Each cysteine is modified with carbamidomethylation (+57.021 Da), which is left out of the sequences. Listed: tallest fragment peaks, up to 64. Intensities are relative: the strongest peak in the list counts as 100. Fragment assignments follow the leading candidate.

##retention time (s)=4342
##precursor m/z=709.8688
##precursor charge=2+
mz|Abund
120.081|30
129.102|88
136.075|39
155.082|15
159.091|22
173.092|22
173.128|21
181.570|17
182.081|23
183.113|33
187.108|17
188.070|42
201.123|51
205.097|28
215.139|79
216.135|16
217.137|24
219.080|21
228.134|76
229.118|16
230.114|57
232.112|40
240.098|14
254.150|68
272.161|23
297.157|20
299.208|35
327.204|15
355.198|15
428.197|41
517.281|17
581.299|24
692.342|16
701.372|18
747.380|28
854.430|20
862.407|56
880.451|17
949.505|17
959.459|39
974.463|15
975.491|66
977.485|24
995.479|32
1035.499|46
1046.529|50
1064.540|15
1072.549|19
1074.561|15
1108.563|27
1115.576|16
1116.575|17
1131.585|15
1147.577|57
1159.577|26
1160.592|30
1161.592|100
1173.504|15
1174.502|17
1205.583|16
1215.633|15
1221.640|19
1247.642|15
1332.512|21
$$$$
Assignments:
205.097 → y1
747.380 → y6
862.407 → y7
975.491 → y8
1046.529 → y9
1147.577 → y10
173.092 → b2
272.161 → b3
1115.576 → b11
155.082 → b2-H2O
254.150 → b3-H2O
355.198 → b4-H2O
159.091 → imm W
1116.575 → b11 13C
Peptide call: ATVTALDTERGVW
Confidence in the match: high
Molecular formula: C62H99N17O21; Calculated monoisotopic mass: 1417.7201 Da; Mass error: +2.0 ppm; Cleavages seen: 8 of 12; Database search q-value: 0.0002; Protein match: Kelch domain-containing protein 9 (KLHDC9, Q8NEP7); Protein positions: 105-117; Species: Homo sapiens; Residues the ladder does not order: A1-T2, T8-G11

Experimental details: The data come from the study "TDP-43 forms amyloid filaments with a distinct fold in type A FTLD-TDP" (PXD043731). This sample is of Homo sapiens origin. Digested with chymotrypsin. Precursors were fragmented using HCD; instrument: Orbitrap Eclipse.